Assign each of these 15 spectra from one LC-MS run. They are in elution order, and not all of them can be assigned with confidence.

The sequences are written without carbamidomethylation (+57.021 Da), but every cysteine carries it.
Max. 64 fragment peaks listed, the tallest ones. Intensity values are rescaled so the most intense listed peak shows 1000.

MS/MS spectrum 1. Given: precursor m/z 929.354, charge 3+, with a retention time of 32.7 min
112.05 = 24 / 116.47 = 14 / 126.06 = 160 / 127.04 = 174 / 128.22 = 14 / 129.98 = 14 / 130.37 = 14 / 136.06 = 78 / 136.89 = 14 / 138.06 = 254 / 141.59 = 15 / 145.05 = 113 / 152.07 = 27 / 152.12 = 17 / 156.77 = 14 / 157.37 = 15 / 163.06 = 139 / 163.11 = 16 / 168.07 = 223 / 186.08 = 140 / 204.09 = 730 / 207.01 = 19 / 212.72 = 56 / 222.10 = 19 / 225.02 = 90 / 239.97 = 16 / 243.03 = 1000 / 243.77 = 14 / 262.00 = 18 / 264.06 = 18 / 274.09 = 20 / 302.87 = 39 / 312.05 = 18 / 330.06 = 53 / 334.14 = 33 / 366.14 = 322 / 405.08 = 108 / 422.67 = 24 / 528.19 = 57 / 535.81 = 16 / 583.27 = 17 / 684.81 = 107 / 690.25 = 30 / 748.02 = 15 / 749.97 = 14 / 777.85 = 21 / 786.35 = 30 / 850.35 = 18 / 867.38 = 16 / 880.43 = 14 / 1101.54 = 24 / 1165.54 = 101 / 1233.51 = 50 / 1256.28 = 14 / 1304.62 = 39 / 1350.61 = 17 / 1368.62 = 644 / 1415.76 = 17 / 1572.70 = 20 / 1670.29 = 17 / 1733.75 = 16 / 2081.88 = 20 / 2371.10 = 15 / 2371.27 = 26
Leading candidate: unknown

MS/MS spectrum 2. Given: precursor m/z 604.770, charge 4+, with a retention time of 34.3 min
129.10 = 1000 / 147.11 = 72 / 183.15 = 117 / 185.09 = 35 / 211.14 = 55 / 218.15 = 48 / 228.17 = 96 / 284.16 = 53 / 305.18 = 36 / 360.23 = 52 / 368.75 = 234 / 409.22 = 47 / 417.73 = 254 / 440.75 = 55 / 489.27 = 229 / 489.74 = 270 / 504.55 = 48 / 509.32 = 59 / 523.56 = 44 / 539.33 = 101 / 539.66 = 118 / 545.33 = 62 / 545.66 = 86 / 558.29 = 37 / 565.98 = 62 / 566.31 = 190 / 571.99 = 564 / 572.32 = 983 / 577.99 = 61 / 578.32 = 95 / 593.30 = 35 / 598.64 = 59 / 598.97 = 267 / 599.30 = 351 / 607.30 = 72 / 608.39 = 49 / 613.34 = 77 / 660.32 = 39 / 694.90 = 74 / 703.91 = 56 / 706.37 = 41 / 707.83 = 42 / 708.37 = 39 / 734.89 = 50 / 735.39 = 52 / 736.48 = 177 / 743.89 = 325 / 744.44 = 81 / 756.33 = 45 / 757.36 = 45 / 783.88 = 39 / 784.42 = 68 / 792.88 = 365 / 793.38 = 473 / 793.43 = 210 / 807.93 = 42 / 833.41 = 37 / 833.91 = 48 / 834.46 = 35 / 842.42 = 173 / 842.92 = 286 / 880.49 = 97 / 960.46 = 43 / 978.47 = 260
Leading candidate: DKTESVTSGPM(ox)S(ph)PEGSPSKSPSK - 30% / DKTESVTSGPM(ox)SPEGS(ph)PSKSPSK - 10% / DKTESVTSGPM(ox)SPEGSPSKS(ph)PSK - 10%
Matched peaks (best match): [(129.10, "y1-H2O"), (147.11, "y1"), (504.55, "y14³⁺"), (409.22, "y8²⁺"), (756.33, "y14²⁺"), (523.56, "y15³⁺"), (660.32, "b6")]

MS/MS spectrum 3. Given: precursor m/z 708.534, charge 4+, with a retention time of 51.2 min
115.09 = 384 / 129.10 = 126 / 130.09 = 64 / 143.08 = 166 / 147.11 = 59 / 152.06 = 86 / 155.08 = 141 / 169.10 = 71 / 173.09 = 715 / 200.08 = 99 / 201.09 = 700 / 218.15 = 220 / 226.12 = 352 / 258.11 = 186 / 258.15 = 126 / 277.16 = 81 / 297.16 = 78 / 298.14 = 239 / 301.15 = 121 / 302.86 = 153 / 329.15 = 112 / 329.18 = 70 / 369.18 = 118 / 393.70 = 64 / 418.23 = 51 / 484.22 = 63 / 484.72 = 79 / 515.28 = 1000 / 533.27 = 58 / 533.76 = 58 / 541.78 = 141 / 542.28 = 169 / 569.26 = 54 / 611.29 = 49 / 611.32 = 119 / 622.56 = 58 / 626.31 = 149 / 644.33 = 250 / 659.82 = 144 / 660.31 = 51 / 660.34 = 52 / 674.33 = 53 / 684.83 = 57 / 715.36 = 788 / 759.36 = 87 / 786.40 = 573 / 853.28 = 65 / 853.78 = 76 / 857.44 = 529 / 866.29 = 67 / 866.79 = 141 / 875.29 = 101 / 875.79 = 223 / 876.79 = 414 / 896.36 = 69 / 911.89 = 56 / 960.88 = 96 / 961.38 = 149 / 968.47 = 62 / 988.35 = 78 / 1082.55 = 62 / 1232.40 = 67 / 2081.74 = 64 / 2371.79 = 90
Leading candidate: not identified

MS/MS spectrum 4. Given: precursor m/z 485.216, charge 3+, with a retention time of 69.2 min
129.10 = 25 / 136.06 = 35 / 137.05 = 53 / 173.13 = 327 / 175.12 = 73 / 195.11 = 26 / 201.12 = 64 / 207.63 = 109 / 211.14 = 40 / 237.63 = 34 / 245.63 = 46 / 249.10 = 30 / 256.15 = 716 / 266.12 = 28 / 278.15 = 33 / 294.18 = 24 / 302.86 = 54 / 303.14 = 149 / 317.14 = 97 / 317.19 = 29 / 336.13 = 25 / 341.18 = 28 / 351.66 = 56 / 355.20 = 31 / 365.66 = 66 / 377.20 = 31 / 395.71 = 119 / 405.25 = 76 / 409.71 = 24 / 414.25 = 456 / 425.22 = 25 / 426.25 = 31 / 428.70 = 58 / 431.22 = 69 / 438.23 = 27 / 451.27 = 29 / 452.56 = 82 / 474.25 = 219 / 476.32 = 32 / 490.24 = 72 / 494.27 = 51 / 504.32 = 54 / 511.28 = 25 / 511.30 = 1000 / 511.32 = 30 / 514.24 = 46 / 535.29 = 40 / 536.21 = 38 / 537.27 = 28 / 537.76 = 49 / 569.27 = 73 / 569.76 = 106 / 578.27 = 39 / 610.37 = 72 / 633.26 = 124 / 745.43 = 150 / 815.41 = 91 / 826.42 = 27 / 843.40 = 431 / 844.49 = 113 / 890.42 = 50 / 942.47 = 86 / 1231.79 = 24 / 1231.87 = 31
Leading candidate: SIQHSIS(ph)M(ox)PAMR - 65% / SIQHS(ph)ISM(ox)PAMR - 30%
Matched peaks (best match): [(173.13, "a2"), (474.25, "y4"), (452.56, "parent-H3PO4³⁺"), (175.12, "y1"), (201.12, "b2"), (890.42, "y8-H3PO4"), (514.24, "y9-H3PO4²⁺"), (578.27, "y10-H3PO4²⁺"), (237.63, "y4²⁺"), (377.20, "y3")]

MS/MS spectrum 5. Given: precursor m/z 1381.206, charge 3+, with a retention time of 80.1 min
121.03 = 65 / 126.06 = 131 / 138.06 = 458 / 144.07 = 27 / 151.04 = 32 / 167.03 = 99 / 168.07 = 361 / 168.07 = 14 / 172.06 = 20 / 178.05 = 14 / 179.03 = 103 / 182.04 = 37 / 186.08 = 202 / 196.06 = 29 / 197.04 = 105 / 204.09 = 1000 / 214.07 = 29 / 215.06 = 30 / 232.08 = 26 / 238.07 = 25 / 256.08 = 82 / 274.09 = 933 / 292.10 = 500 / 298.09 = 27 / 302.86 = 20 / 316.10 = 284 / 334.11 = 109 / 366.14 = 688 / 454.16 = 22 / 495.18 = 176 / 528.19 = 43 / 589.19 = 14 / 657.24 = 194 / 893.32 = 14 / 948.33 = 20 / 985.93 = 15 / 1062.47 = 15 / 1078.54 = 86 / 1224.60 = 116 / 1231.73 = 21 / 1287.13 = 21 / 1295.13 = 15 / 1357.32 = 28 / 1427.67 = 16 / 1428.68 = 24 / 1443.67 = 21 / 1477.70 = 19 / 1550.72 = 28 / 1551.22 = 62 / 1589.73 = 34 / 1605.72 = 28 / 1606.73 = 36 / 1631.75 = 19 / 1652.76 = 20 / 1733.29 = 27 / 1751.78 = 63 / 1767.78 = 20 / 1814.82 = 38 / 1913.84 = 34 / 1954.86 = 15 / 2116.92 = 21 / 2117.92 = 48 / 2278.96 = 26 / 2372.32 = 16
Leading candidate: no peptide assigned

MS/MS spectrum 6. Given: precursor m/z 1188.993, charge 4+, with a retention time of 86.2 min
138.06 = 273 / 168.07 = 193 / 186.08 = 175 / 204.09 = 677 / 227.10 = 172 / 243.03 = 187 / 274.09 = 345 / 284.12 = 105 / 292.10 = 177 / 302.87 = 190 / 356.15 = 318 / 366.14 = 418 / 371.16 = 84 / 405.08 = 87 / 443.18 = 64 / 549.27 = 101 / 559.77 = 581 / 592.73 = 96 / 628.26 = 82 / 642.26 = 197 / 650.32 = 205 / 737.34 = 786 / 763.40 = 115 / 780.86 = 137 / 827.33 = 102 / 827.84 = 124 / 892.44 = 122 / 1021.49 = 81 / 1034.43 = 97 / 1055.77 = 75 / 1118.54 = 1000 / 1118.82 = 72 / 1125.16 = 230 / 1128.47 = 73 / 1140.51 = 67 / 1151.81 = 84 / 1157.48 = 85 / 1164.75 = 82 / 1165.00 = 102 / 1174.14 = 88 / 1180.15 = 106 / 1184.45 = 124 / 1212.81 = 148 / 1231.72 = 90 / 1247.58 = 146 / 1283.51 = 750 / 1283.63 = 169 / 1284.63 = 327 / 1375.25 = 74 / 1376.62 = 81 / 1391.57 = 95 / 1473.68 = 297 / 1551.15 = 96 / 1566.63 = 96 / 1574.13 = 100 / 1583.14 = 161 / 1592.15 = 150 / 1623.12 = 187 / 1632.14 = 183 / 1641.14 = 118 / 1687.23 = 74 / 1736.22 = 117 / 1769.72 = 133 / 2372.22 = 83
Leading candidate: GGGDEESGEHTQVPADS(ph)PDSQEEQKGESSASSPEEPEEITCLEK - 90%
Matched peaks: [(1118.54, "y9"), (737.34, "y12²⁺"), (1283.51, "b13"), (559.77, "y9²⁺"), (356.15, "internal PEE"), (1473.68, "y12"), (650.32, "y5"), (642.26, "b13²⁺"), (1632.14, "b32-NH3²⁺"), (227.10, "internal PE"), (1247.58, "y10"), (780.86, "y13²⁺"), (1184.45, "b12"), (892.44, "y7"), (763.40, "y6"), (284.12, "internal PAD"), (549.27, "y4"), (592.73, "b12²⁺"), (1566.63, "b16"), (1157.48, "y31³⁺"), (1021.49, "y8"), (1376.62, "y11"), (443.18, "internal SPEE")]

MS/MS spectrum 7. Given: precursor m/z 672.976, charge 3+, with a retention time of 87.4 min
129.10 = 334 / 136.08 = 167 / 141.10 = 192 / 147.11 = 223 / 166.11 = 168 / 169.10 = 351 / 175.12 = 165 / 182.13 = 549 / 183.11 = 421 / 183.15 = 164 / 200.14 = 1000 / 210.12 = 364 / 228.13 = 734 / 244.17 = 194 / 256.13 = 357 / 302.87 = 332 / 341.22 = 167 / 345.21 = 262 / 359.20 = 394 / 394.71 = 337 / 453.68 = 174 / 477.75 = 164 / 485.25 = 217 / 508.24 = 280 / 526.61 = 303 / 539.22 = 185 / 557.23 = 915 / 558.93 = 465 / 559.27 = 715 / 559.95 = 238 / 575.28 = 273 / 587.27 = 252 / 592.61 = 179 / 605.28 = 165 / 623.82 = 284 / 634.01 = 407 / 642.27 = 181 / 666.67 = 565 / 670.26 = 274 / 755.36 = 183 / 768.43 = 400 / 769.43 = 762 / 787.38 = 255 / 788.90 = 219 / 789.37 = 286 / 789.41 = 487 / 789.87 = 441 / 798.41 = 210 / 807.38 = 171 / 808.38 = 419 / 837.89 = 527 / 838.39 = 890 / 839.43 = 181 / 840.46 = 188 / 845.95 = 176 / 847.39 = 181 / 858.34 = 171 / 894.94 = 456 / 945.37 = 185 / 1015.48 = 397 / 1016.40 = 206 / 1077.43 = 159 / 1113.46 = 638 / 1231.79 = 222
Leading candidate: TSSESIISVPASSTSGS(ph)PSR - 85%
Matched peaks: [(557.23, "y11²⁺"), (1113.46, "y11"), (1015.48, "y11-H3PO4"), (359.20, "y3"), (256.13, "internal PAS"), (508.24, "y11-H3PO4²⁺"), (670.26, "y6"), (787.38, "b8-H2O"), (587.27, "b6-H2O"), (485.25, "y5-H3PO4"), (1016.40, "y10"), (945.37, "y9"), (847.39, "y9-H3PO4"), (858.34, "y8"), (605.28, "b6"), (175.12, "y1")]

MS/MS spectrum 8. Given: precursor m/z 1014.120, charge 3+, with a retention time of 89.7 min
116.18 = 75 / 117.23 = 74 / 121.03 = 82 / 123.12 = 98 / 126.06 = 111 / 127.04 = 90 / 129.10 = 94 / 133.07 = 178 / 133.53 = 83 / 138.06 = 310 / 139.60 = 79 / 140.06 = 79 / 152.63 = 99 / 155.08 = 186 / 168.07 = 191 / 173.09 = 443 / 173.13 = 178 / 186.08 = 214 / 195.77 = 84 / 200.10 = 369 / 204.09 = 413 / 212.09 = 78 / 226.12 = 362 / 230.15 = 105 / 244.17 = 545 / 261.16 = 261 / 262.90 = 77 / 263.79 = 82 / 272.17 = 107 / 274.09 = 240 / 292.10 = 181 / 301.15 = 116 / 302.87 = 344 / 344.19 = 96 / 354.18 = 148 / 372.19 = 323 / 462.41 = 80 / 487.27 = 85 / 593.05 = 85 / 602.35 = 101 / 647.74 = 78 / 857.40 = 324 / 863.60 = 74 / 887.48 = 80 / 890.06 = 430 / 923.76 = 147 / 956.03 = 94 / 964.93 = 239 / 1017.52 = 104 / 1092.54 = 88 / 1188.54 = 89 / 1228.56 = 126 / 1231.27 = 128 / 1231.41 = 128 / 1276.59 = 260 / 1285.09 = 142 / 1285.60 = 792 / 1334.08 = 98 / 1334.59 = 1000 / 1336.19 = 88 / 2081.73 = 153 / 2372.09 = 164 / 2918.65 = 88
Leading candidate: unassigned

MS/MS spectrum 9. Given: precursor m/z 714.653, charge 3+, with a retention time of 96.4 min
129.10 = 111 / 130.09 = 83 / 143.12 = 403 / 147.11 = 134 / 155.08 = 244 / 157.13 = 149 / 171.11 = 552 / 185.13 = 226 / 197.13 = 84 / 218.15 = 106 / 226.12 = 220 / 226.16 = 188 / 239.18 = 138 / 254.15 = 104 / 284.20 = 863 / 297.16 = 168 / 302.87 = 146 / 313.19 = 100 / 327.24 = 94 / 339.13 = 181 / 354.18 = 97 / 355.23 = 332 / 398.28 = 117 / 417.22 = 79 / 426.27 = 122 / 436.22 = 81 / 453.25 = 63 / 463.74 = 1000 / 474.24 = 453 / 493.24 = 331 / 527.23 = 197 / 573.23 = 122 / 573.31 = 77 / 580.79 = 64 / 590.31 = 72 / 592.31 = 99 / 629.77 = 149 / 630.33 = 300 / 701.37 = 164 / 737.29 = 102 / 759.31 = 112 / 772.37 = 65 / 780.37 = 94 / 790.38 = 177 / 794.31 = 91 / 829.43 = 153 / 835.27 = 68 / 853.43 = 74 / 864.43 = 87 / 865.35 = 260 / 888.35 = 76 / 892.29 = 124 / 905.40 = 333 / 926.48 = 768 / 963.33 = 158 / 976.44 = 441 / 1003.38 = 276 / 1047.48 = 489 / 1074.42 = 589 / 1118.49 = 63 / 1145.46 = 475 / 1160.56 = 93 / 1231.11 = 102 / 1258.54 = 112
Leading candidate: (pyro)-QSGT(ph)PPGM(ox)GAPGVPGAAGVGGAGGR - 70% / (pyro)-QS(ph)GTPPGM(ox)GAPGVPGAAGVGGAGGR - 20%
Matched peaks (best match): [(463.74, "y12²⁺"), (926.48, "y12"), (474.24, "y6"), (630.33, "y8"), (865.35, "b10-H3PO4"), (226.12, "internal GAP"), (527.23, "internal PPGM(ox)GA"), (339.13, "b4-H3PO4"), (297.16, "internal PGAA"), (701.37, "y9"), (963.33, "b10"), (829.43, "y11"), (892.29, "b9"), (254.15, "internal PGV"), (737.29, "b8-H3PO4"), (354.18, "internal PGAAG"), (794.31, "b9-H3PO4"), (417.22, "y5"), (573.31, "y7"), (853.43, "y21²⁺"), (590.31, "y15²⁺"), (835.27, "b8"), (453.25, "internal PGAAGV"), (1118.49, "b13-H3PO4")]

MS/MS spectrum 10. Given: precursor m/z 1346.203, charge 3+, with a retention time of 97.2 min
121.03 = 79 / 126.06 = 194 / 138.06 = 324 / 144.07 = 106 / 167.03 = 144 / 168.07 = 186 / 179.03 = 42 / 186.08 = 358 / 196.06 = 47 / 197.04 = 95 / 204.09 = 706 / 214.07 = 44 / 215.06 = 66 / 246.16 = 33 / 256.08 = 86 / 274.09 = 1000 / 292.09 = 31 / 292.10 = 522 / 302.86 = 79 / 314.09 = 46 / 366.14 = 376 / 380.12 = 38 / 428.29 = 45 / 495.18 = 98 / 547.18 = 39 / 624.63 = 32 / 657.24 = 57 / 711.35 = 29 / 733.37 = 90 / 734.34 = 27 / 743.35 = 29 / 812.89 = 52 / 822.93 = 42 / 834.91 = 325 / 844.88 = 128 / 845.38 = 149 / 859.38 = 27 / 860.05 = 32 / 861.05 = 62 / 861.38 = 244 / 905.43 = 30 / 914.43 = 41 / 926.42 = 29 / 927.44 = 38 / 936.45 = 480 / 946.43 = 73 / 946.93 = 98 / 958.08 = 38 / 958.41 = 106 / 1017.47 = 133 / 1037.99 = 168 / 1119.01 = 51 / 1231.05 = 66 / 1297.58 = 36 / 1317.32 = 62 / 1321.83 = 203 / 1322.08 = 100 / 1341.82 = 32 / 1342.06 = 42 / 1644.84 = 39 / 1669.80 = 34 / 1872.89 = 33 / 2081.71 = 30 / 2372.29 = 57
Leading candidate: no reliable match

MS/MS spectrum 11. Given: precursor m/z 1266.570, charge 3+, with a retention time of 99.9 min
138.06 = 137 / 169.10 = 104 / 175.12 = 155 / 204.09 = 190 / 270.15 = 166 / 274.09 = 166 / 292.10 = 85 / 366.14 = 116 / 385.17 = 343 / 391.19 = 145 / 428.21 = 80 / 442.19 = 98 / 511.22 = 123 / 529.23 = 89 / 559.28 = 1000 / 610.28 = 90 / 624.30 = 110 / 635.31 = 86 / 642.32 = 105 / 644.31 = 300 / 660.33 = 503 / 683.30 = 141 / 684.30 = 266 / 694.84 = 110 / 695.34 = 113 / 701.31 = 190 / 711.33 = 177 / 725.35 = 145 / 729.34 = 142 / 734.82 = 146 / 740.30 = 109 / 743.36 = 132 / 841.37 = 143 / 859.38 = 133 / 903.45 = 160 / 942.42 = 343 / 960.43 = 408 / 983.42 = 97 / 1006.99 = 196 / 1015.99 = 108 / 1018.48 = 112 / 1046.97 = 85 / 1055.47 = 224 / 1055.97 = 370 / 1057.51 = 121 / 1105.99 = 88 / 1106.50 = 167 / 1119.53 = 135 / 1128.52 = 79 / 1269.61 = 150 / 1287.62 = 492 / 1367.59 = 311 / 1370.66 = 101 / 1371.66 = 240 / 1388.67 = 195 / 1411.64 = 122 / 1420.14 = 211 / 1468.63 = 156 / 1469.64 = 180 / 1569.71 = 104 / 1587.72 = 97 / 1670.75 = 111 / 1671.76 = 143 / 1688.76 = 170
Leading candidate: SATPATDGSATPATDGSVTPATDGSIT(ph)PATDGSVTPATDR - 60% / SATPATDGSATPATDGSVTPATDGS(ph)ITPATDGSVTPATDR - 15% / SATPATDGSATPATDGSVTPAT(ph)DGSITPATDGSVTPATDR - 10% / SATPATDGSATPATDGSVTPATDGSITPAT(ph)DGSVTPATDR - 5%
Matched peaks (best match): [(559.28, "y5"), (660.33, "y6"), (1287.62, "y13"), (960.43, "b11"), (1055.97, "y21²⁺ 13C"), (385.17, "internal PATD"), (942.42, "b11-H2O"), (644.31, "y13²⁺"), (1055.47, "y21²⁺"), (701.31, "b8"), (1469.64, "y14 13C"), (1688.76, "b19"), (1106.50, "y22²⁺ 13C"), (270.15, "internal ATP"), (903.45, "y9"), (1468.63, "y14"), (175.12, "y1"), (1269.61, "y13-H2O"), (734.82, "y14²⁺"), (391.19, "y3"), (1671.76, "b19-H2O 13C"), (841.37, "b10-H2O"), (683.30, "b8-H2O"), (1119.53, "y11"), (859.38, "b10"), (1018.48, "y10"), (1670.75, "b19-H2O"), (642.32, "y6-H2O"), (169.10, "internal PA"), (1569.71, "b18-H2O"), (1370.66, "y14-H3PO4"), (442.19, "internal PATDG"), (1587.72, "b18"), (529.23, "internal PATDGS"), (1105.99, "y22²⁺"), (635.31, "y13-H2O²⁺"), (428.21, "b5"), (1128.52, "b13")]

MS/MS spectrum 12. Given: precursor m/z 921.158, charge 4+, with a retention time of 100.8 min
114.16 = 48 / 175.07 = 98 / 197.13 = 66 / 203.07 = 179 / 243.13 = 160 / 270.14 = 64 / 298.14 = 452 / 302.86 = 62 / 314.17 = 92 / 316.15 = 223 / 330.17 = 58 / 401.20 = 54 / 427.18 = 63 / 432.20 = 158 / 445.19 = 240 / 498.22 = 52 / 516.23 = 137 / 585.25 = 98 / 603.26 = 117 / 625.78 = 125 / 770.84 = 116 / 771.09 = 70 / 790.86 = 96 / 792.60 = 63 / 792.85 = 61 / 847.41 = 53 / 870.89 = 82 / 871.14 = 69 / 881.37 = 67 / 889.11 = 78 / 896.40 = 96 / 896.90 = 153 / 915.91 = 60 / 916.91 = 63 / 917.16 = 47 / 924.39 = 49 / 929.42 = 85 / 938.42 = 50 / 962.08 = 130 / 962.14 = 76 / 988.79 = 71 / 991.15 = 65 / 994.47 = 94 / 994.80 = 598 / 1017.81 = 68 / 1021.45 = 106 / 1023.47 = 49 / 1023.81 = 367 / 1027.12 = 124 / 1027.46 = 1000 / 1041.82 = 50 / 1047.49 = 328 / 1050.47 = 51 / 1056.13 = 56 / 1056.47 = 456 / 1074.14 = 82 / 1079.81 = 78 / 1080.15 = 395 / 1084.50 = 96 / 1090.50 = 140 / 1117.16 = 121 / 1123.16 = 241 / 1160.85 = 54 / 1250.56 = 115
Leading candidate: DSLEASPVLEDNSSHKT(ph)PDSLEPSPLKES(ph)PCR - 35% / DSLEASPVLEDNS(ph)SHKTPDSLEPSPLKES(ph)PCR - 15% / DSLEASPVLEDNSS(ph)HKTPDSLEPSPLKES(ph)PCR - 15% / DSLEASPVLEDNSSHKT(ph)PDSLEPS(ph)PLKESPCR - 10%
Matched peaks (best match): [(298.14, "b3-H2O"), (445.19, "b4"), (316.15, "b3"), (203.07, "b2"), (432.20, "y3"), (896.90, "y15²⁺ 13C"), (516.23, "b5"), (625.78, "y10²⁺"), (1027.12, "y26³⁺"), (603.26, "b6"), (1250.56, "y10"), (585.25, "b6-H2O"), (175.07, "a2"), (896.40, "y15²⁺"), (314.17, "internal LEA"), (1079.81, "y28³⁺"), (427.18, "b4-H2O"), (916.91, "parent-NH3⁴⁺"), (330.17, "internal SLE"), (1056.13, "y27³⁺"), (401.20, "internal SLEA"), (847.41, "y15-H3PO4²⁺"), (498.22, "b5-H2O"), (917.16, "parent-NH3⁴⁺ 13C")]

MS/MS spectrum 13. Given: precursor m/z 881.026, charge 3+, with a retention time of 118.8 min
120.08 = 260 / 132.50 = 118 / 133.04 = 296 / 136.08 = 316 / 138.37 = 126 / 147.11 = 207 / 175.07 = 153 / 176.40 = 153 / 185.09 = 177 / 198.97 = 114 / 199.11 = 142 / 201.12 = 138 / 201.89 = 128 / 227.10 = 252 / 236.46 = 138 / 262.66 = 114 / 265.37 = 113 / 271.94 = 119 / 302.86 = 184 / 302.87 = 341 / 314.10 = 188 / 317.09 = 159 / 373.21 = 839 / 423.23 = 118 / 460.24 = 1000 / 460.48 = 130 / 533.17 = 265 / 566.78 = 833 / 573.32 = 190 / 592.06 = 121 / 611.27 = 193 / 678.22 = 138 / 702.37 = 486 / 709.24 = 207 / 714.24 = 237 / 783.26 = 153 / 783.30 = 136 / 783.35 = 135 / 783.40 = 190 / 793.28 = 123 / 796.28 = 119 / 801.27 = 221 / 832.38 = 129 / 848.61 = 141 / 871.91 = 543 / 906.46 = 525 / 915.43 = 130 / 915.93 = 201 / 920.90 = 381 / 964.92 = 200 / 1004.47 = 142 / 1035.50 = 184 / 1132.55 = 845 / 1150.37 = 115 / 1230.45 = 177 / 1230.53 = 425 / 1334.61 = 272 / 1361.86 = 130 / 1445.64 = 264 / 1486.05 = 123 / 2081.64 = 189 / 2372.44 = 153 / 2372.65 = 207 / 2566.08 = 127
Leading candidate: SSCSEYSPSIES(ph)DPEGFEISPEK - 55% / SSCSEYSPS(ph)IESDPEGFEISPEK - 40%
Matched peaks (best match): [(460.24, "y4"), (1132.55, "y10"), (373.21, "y3"), (566.78, "y10²⁺"), (871.91, "y16-H3PO4²⁺"), (906.46, "y8"), (702.37, "y6"), (920.90, "y16²⁺"), (136.08, "immonium Y"), (133.04, "immonium C(cam)"), (533.17, "b5-H2O"), (1445.64, "y13-H3PO4"), (120.08, "immonium F"), (227.10, "internal PE"), (714.24, "b6"), (801.27, "b7"), (147.11, "y1"), (709.24, "internal PSIES(ph)D"), (915.93, "y17-H3PO4²⁺ 13C"), (573.32, "y5"), (1035.50, "y9"), (185.09, "internal SP"), (317.09, "b3-H2O"), (175.07, "b2"), (783.26, "b7-H2O"), (199.11, "internal PE-CO"), (201.12, "internal SI"), (915.43, "y17-H3PO4²⁺")]

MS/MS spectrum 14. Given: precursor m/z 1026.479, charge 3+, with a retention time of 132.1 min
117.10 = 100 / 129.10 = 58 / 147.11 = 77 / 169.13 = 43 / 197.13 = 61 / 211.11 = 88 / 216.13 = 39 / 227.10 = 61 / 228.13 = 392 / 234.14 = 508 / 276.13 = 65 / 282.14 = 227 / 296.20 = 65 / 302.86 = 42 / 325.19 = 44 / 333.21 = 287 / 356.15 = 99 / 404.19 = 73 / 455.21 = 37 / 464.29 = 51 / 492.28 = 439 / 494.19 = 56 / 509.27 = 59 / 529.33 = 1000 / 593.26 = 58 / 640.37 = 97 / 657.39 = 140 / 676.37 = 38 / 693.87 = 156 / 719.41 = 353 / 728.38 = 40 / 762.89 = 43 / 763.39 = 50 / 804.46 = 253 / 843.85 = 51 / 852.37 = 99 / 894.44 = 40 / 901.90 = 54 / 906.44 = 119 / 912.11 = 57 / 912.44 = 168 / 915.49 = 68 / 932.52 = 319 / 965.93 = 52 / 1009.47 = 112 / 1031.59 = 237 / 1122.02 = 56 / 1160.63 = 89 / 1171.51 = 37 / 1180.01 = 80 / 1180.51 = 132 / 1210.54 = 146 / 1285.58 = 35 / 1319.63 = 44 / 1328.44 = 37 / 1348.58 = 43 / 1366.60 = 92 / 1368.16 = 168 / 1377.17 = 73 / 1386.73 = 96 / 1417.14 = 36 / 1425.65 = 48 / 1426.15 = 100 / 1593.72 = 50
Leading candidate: VQPPSPLPSSMDSNSS(ph)PEEVQFQPVVSK - 85% / VQPPSPLPSSMDSNS(ph)SPEEVQFQPVVSK - 5%
Matched peaks (best match): [(529.33, "y5"), (234.14, "y2"), (492.28, "internal PPSPL"), (228.13, "b2"), (719.41, "b7"), (932.52, "y8"), (333.21, "y3"), (804.46, "y7"), (1031.59, "y9"), (282.14, "internal PPS"), (693.87, "y12²⁺"), (657.39, "y6"), (1180.51, "y21²⁺ 13C"), (1426.15, "y26²⁺ 13C"), (356.15, "internal PEE"), (640.37, "y6-NH3"), (1386.73, "y12"), (1160.63, "y10"), (211.11, "b2-NH3"), (1180.01, "y21²⁺"), (147.11, "y1"), (404.19, "internal QFQ"), (915.49, "y8-NH3"), (276.13, "internal QF"), (296.20, "internal PVV"), (227.10, "internal PE"), (197.13, "internal PV"), (509.27, "b5"), (129.10, "y1-H2O"), (1593.72, "b16-H3PO4"), (1425.65, "y26²⁺"), (325.19, "b3"), (169.13, "internal PV-CO"), (728.38, "y13-H3PO4²⁺"), (216.13, "y2-H2O"), (455.21, "internal PEEV"), (1171.51, "y21-NH3²⁺"), (1417.14, "y26-NH3²⁺")]

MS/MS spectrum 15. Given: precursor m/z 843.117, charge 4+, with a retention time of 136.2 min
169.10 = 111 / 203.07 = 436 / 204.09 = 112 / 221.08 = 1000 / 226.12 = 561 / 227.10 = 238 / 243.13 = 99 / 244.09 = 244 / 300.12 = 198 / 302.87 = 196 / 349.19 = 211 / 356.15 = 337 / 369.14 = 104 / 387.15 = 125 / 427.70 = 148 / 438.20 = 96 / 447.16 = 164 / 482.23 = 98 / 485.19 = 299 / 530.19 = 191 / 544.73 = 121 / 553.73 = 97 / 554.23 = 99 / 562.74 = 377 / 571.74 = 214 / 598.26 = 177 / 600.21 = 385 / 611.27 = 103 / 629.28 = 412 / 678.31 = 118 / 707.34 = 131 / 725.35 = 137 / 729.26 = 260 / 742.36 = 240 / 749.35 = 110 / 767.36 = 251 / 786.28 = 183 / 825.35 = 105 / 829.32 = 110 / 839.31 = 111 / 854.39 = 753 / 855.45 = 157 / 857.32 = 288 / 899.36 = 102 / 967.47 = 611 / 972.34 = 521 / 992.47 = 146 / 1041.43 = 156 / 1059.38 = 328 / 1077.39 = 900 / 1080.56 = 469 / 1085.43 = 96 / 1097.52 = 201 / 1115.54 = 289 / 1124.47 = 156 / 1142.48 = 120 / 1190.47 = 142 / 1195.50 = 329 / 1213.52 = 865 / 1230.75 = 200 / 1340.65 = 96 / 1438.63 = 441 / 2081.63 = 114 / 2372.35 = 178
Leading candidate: APPT(ph)PPPSTDTAPQPDSSLEILPEEEDEGADS - 90%
Matched peaks: [(221.08, "y2"), (1077.39, "y10"), (1213.52, "b12"), (1438.63, "b14"), (203.07, "y2-H2O"), (629.28, "internal PDSSLE"), (600.21, "internal PEEED"), (356.15, "internal PEE"), (1195.50, "b12-H2O"), (1059.38, "y10-H2O"), (485.19, "internal PEEE"), (1115.54, "b12-H3PO4"), (729.26, "internal PEEEDE"), (244.09, "internal GAD"), (349.19, "b4-H3PO4"), (300.12, "internal PDS"), (447.16, "b4"), (1124.47, "b11-H2O"), (1041.43, "b10"), (1190.47, "y11"), (387.15, "internal PDSS"), (1142.48, "b11"), (169.10, "b2"), (825.35, "b8"), (1340.65, "b14-H3PO4"), (438.20, "internal PQPD")]

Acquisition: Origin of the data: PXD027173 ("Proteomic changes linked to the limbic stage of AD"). Biological source: Homo sapiens. Recorded for this sample: material: brain tissue, entorhinal cortex; clinical group: Alzheimer's disease (Braak stage III-IV); extract: Fe(III)-IMAC phosphopeptide enrichment. The enzyme used for digestion was trypsin. Acquisition details: instrument Q Exactive HF, fragmentation HCD.